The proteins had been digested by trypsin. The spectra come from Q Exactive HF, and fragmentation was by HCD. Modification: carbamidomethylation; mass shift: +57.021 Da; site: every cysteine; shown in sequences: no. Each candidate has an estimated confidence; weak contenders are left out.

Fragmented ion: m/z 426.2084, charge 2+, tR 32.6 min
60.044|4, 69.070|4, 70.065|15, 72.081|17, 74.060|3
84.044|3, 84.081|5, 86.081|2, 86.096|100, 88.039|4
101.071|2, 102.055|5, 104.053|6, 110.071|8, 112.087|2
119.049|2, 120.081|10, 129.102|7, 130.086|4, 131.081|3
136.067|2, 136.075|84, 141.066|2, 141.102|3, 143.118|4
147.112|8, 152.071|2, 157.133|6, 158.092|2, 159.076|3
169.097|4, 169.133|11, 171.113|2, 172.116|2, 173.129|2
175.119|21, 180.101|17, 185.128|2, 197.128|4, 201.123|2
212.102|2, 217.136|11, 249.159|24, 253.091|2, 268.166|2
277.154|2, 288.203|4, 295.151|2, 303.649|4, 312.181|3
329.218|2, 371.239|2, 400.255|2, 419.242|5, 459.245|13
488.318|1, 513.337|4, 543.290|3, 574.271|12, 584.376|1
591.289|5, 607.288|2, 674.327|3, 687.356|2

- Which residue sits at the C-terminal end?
  R (arginine).

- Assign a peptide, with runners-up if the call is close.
  IM(ox)GDLMR, good

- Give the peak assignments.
  175.119 y1+, 419.242 y3+, 591.289 y5+, 158.092 y1-NH3+, 574.271 y5-NH3+, 674.327 y6-CH4SO+, 197.128 b2-CH4SO+, 86.096 L/I immonium, 88.039 D immonium, 104.053 M immonium, 112.087 R-NH3 immonium